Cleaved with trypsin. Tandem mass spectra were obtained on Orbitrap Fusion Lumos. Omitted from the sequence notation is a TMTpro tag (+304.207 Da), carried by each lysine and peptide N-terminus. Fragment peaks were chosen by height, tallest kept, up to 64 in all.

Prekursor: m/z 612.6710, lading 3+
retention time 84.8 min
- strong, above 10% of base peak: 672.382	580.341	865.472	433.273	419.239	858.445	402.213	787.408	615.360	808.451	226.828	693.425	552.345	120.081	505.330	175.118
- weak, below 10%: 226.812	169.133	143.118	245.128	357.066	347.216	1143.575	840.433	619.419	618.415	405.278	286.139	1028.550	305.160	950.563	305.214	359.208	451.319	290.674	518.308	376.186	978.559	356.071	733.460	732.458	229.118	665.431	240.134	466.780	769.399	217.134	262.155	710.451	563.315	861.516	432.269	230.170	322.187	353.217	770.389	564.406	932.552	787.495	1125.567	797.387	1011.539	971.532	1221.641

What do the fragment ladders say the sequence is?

Neutral mass 1834.991 Da (precursor m/z 612.6710, 3+).

The y-ion series, read from the C-terminus, with a start of 19.018 (water plus a proton):
y1 175.118: +156.100 = R
y2 322.187: +147.069 = F
y3 419.239: +97.052 = P
y4 518.308: +99.069 = V
y5 615.360: +97.052 = P
y6 672.382: +57.022 = G
y7 787.408: +115.026 = D
y8 858.445: +71.037 = A
y9 971.532: +113.087 = L/I
y10 1028.550: +57.018 = G
y11 1143.575: +115.025 = D
MH+ minus the last y ion: 692.42 = a gap, left open

b series, N-terminal residue first, counted from a proton (1.007):
b1 433.273: +432.266 = Q with the terminal +304.21
b2 580.341: +147.068 = F
b3 693.425: +113.084 = L/I
b4 808.451: +115.026 = D
b5 865.472: +57.021 = G
b6 978.559: +113.087 = L/I
b(n) 1221.641: +243.082 = possibly D + Q, or E + N, or G + W (order not shown)

Result: QFLDGIADGPVPFR, 1834.990 Da (calculated). These steps cannot tell L from I.

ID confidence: 99%
Ion assignments: 175.118: y1 +R, 322.187: y2 +F, 419.239: y3 +P, 518.308: y4 +V, 615.360: y5 +P, 672.382: y6 +G, 787.408: y7 +D, 858.445: y8 +A, 971.532: y9 +I, 1028.550: y10 +G, 1143.575: y11 +D, 433.273: b1 +Q, 580.341: b2 +F, 693.425: b3 +L, 808.451: b4 +D, 865.472: b5 +G, 978.559: b6 +I, 1221.641: b9 +ADG, 305.160: y2-NH3, 402.213: y3-NH3, 769.399: y7-H2O, 770.389: y7-NH3, 840.433: y8-H2O, 1125.567: y11-H2O, 563.315: b2-NH3, 405.278: a1, 552.345: a2, 665.431: a3, 950.563: a6, 217.134: int PF-CO, 229.118: int LD, 245.128: int PF, 286.139: int LDG, 376.186: int FLD, 120.081: immonium F, 305.214: whole tag